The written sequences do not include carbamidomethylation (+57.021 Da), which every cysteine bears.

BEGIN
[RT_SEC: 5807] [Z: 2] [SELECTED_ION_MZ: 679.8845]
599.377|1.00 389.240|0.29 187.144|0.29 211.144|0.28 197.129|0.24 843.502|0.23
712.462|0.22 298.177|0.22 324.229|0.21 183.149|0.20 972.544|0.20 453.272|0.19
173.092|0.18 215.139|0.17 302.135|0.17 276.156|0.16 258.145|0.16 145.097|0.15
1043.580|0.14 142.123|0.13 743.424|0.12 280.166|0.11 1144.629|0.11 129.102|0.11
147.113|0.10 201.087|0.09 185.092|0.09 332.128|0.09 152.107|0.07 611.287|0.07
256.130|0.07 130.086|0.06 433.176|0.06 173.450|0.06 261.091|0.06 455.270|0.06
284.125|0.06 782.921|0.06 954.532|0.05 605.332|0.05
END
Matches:
* LTTAEMLPIIEK - confident
Monoisotopic mass: 1357.7527 Da; Explained intensity: 87%; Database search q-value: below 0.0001; Protein's organism: Fusobacterium nucleatum; Measured neutral mass: 1357.754 Da
Fragment ions: 147.113 = y1; 276.156 = y2; 389.240 = y3; 599.377 = y5; 712.462 = y6; 843.502 = y7; 972.544 = y8; 1043.580 = y9; 1144.629 = y10; 215.139 = b2; 129.102 = y1-H2O; 130.086 = y1-NH3; 258.145 = y2-H2O; 954.532 = y8-H2O; 197.129 = b2-H2O; 298.177 = b3-H2O; 187.144 = a2; 145.097 = internal TA-CO; 173.092 = internal TA; 183.149 = internal LP-CO; 201.087 = internal AE; 211.144 = internal LP; 261.091 = internal EM; 284.125 = internal TAE-H2O; 302.135 = internal TAE; 324.229 = internal LPI; 332.128 = internal AEM; 433.176 = internal TAEM; 453.272 = internal PIIE; 455.270 = internal MLPI

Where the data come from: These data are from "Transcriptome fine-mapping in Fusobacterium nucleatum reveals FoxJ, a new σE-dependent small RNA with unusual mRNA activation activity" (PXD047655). Sample: Fusobacterium nucleatum subsp. nucleatum ATCC 23726. The sample: strain: ATCC 23726; material: cells; genome: NZ_CP028109.1. Proteins were cut into peptides with trypsin. Acquisition details: instrument Orbitrap Fusion, fragmentation HCD.